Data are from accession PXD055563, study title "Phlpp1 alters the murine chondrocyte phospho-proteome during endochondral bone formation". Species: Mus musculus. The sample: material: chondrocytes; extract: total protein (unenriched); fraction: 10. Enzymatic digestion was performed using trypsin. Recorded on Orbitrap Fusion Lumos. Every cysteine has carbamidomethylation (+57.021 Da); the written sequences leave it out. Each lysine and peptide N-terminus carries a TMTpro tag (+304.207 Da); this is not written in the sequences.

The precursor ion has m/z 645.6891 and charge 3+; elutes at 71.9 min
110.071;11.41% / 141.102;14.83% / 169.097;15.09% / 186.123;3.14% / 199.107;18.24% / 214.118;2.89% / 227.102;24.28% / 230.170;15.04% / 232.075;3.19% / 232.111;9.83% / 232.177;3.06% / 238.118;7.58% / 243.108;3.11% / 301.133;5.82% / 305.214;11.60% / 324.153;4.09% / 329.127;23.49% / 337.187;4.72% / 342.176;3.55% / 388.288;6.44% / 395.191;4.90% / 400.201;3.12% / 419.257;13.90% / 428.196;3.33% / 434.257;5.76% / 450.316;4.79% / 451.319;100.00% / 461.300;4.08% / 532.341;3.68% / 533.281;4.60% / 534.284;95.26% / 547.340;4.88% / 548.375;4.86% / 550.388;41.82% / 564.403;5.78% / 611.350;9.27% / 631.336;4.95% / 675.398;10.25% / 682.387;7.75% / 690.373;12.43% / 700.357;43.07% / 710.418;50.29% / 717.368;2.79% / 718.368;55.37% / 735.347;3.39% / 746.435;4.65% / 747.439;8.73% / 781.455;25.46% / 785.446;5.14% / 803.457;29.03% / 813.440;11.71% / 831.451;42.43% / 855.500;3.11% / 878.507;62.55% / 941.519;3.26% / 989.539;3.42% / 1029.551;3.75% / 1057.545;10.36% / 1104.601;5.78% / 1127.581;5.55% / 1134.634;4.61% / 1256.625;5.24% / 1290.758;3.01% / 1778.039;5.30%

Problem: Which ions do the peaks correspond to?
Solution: y1 at 451.32, y2 at 550.39, y3 at 710.42, y4 at 781.46, y5 at 878.51, y7 at 1104.60, b1 at 419.26, b2 at 534.28, b3 at 631.34, b4 at 718.37, b5 at 831.45, b7 at 1057.55, y6-H2O at 989.54, b4-H2O at 700.36, b5-H2O at 813.44, a4 at 690.37, a5 at 803.46, a7 at 1029.55, internal-PA-CO at 141.10, internal-PA at 169.10, internal-PE-CO at 199.11, internal-PE at 227.10, internal-AC at 232.08, internal-PEP at 324.15, internal-PAC at 329.13, internal-PEPA at 395.19, internal-PACV at 428.20, cleaved tag at 305.21

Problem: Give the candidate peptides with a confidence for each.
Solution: NDPSLPEPACVK
Estimated probability: 99%

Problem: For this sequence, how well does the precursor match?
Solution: That is an error of +1.4 ppm, since the calculated m/z is 645.6882.

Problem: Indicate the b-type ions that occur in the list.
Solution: b1, b2, b3, b4, b5 and b7.